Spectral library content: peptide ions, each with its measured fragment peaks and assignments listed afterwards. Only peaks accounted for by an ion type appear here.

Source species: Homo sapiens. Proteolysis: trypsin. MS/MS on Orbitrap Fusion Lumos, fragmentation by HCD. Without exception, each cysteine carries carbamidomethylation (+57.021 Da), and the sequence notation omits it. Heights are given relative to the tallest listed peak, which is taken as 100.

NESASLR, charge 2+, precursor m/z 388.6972
175.119[31] y(1)|216.098[26] a(2)|226.083[11] b(2)-18|244.093[11] b(2)|
271.176[14] y(2)-17|288.202[18] y(2)|358.207[7] y(3)-17|375.236[39] y(3)|
446.272[47] y(4)|533.305[100] y(5)|662.347[9] y(6)
ID confidence: 99%